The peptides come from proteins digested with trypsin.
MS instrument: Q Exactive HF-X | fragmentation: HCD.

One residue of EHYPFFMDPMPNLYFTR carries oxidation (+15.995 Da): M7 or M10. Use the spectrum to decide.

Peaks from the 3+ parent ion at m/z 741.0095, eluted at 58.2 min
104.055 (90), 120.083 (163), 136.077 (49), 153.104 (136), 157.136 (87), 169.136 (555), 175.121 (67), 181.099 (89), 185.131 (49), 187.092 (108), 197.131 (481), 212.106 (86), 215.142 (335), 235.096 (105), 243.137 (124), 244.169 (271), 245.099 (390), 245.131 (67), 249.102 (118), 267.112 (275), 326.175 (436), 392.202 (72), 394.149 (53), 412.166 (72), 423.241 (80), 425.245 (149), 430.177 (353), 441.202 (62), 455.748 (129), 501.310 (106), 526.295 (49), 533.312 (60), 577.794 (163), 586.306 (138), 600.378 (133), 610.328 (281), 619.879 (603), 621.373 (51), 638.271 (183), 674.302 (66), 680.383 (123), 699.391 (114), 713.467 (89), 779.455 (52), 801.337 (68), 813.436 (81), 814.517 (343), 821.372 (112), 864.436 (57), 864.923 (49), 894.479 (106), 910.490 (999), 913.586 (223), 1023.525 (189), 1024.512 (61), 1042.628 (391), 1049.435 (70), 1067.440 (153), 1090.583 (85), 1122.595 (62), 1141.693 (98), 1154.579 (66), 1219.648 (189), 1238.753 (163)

The modification is on M10: EHYPFFMDPM(ox)PNLYFTR. y9^2 at 577.794, b8 at 1067.440 and y9 at 1154.579: consistent with M10, not with M7.

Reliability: near certain, 99%
Fragment assignments: y7 at 910.490; b3 at 430.177; b2 at 267.112; internal PFFMD at 638.271; y9^2 at 577.794; immonium F at 120.083; b8 at 1067.440; y4 at 586.306; y7^2 at 455.748; b2-18 at 249.102; y5 at 699.391; b6 at 821.372; immonium M at 104.055; y9-64 at 1090.583; y6 at 813.436; y3 at 423.241; b3-18 at 412.166; internal PFF at 392.202; b8-18 at 1049.435; y1 at 175.121; b5 at 674.302; y9 at 1154.579; internal FMD at 394.149; immonium Y at 136.077